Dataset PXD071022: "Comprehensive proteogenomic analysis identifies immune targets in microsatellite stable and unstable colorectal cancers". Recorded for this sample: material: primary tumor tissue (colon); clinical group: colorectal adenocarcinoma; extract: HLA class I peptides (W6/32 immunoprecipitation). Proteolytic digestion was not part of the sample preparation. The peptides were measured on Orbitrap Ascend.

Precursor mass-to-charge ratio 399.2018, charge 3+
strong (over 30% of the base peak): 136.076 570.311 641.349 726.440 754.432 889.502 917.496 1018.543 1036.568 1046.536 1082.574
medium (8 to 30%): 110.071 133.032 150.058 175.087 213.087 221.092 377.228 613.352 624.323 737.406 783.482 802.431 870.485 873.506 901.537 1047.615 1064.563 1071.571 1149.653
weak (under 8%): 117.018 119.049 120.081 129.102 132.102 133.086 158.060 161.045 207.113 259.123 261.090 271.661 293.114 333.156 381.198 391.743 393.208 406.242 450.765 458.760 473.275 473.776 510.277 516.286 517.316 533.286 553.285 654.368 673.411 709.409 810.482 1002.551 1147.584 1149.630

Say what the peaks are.
150.058 y1; 570.311 b4; 641.349 b5; 754.432 b6; 917.496 b7; 1046.536 b8; 261.090 y2-H2O; 553.285 b4-NH3; 624.323 b5-NH3; 737.406 b6-NH3; 613.352 a5; 726.440 a6; 889.502 a7; 1018.543 a8; 136.076 imm. Y

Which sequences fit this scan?
RRQEAIYEM
ID confidence: 99%
Alternative assignments: none

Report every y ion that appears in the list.
y1.

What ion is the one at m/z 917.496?
m/z: 917.496 | Ion: b7 | Description: the first 7 residues (RRQEAIY), charge 1+